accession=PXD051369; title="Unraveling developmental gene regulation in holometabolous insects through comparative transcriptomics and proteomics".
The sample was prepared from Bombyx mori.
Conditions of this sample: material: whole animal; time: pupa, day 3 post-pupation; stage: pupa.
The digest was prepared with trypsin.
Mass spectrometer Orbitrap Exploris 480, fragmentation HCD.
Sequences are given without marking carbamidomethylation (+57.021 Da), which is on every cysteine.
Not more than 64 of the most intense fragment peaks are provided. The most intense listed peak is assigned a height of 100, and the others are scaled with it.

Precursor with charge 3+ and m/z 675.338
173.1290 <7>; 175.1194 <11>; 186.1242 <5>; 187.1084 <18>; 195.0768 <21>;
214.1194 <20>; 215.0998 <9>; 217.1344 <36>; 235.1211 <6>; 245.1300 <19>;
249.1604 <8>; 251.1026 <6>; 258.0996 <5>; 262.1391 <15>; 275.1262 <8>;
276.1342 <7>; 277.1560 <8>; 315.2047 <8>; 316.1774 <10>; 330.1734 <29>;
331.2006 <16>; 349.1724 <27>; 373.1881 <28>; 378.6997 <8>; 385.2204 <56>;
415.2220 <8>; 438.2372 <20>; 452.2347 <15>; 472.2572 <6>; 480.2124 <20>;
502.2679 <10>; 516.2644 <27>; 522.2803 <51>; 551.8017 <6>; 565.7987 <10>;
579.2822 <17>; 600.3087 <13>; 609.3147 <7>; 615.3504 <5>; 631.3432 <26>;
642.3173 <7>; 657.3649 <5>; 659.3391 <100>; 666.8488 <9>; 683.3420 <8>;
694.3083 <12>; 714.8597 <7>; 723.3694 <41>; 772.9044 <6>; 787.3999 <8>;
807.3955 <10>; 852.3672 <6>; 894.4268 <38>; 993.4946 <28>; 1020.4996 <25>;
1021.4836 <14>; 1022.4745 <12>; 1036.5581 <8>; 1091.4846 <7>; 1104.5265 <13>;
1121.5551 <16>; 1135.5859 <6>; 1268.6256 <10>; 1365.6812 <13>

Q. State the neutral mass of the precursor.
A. In daltons, 2022.992, from (m/z − 1.00728) × 3.

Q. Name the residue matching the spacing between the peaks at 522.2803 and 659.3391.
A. Spacing 137.0588 -> histidine (H), residue mass 137.0589.

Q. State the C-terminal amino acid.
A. K (lysine).

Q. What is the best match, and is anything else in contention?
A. {"RLN(deam)HHPFQVSIDVMSDK": 0.95}

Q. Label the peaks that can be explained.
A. b5 (659.3391), b3 (385.2204), b4 (522.2803), b12++ (723.3694), y8 (894.4268), int. PF-CO (217.1344), b5++ (330.1734), int. PFQ (373.1881), y9 (993.4946), y3 (349.1724), b8++ (516.2644), a5 (631.3432), y4 (480.2124), int. PF (245.1300), int. VS (187.1084), y5 (579.2822), y10 (1121.5551), y2 (262.1391), b7++ (452.2347), y12 (1365.6812), b10-H2O++ (600.3087), y10-NH3 (1104.5265), y6 (694.3083), b9++ (565.7987), y11 (1268.6256), y7 (807.3955), int. HH (275.1262), b6++ (378.6997), y12++ (683.3420), int. VSID (415.2220), int. FQ (276.1342), b5-NH3 (642.3173), b12-NH3++ (714.8597), b10++ (609.3147), b13++ (772.9044), int. PFQV (472.2572), int. HP (235.1211)